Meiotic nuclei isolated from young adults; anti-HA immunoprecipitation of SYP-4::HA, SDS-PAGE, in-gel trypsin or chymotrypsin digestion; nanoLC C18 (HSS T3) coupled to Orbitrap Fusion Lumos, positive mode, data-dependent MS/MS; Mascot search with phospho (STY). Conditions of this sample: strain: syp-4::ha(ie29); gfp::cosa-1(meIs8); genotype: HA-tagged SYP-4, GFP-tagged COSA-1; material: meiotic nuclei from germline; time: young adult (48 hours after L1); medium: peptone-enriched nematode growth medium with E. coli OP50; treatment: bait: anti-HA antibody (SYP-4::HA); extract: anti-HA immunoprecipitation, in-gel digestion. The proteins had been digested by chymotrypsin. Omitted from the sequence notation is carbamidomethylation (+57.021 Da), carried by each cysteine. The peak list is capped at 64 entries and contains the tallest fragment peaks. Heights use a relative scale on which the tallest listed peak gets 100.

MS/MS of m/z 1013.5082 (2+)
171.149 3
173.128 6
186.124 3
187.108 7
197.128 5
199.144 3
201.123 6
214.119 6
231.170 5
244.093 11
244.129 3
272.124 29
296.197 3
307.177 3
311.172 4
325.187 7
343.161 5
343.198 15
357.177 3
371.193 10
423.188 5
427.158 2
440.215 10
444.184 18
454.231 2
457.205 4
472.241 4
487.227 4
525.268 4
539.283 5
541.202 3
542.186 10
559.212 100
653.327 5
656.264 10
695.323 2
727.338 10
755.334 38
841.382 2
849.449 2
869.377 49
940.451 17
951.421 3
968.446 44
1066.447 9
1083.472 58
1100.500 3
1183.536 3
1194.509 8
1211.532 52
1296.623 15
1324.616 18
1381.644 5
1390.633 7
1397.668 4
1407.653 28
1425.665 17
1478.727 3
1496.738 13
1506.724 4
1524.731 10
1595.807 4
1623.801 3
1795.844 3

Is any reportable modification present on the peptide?
No.

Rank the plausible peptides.
RDGDDPVNVDQITVVGDVL 99%

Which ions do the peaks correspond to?
231.17 (y2) | 444.18 (b4) | 559.21 (b5) | 656.26 (b6) | 755.33 (b7) | 869.38 (b8) | 968.45 (b9) | 1083.47 (b10) | 1211.53 (b11) | 1324.62 (b12) | 1425.67 (b13) | 1524.73 (b14) | 1623.80 (b15) | 1795.84 (b17) | 427.16 (b4-NH3) | 541.20 (b5-H2O) | 542.19 (b5-NH3) | 951.42 (b9-NH3) | 1066.45 (b10-NH3) | 1194.51 (b11-NH3) | 1407.65 (b13-H2O) | 1506.72 (b14-H2O) | 727.34 (a7) | 841.38 (a8) | 940.45 (a9) | 1183.54 (a11) | 1296.62 (a12) | 1397.67 (a13) | 1496.74 (a14) | 1595.81 (a15) | 171.15 (internal VV-CO) | 173.13 (internal TV-CO) | 186.12 (internal VN-CO) | 197.13 (internal PV) | 199.14 (internal VV) | 201.12 (internal TV) | 214.12 (internal VN) | 244.09 (internal DQ) | 272.12 (internal VGD) | 311.17 (internal PVN) | 325.19 (internal QIT-H2O) | 343.16 (internal VDQ) | 343.20 (internal QIT) | 357.18 (internal DQI) | 371.19 (internal VVGD) | 457.21 (internal NVDQ) | 525.27 (internal PVNVD) | 653.33 (internal PVNVDQ)

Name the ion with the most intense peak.
m/z 559.212 corresponds to b5, i.e. the first 5 residues (RDGDD), charge 1+.

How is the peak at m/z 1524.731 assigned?
m/z 1524.731 = b14; the first 14 residues (RDGDDPVNVDQITV), charge 1+.

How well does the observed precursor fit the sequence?
The error is +0.2 ppm, given a calculated m/z of 1013.5080.